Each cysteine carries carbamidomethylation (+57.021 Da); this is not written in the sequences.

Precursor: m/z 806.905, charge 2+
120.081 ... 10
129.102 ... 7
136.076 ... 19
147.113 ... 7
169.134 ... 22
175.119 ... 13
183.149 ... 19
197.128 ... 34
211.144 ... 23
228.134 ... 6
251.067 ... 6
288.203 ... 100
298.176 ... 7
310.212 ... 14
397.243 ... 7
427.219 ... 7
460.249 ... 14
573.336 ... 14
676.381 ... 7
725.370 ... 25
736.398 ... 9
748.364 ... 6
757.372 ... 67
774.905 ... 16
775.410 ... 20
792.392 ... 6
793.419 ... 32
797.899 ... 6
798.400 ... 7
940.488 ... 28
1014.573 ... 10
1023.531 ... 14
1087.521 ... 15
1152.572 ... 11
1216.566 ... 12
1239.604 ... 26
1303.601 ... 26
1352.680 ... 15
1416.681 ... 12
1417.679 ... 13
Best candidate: VPLSEM(+15.99)FGYIGDLR 99%
Modifications: oxidation on M6
Chemical formula: C73H113N17O22S
Calculated mass: 1611.7967 Da
Cleavages seen: 12 of 13
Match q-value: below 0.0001
Neutral mass: 1611.795 Da
Residues whose order the peaks leave open: G11-D12
Assignments: 288.20 [y2], 757.37 [y13²⁺], 197.13 [b2], 793.42 [y7], 940.49 [y8], 1303.60 [y11], 1239.60 [y11-CH4SO], 725.37 [y13-CH4SO²⁺], 211.14 [int(PL)], 169.13 [a2], 775.41 [y7-H2O], 183.15 [int(PL-CO)], 136.08 [Imm-Y], 774.91 [parent-CH4SO²⁺], 1352.68 [y12-CH4SO], 1087.52 [y9], 460.25 [y4], 573.34 [y5], 1023.53 [y9-CH4SO], 310.21 [b3], 1417.68 [y12 iso1], 175.12 [y1], 1216.57 [y10], 1416.68 [y12], 1152.57 [y10-CH4SO], 120.08 [Imm-F], 736.40 [y6], 427.22 [int(PLSE)], 298.18 [int(PLS)], 798.40 [parent-H2O²⁺ iso1], 397.24 [b4], 797.90 [parent-H2O²⁺], 748.36 [y13-H2O²⁺]

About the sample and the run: Experimental condition: organism: human gut microbiota; material: fecal microbes (stool). Proteolysis was carried out with trypsin. Instrument: Orbitrap Fusion (fragmentation by HCD).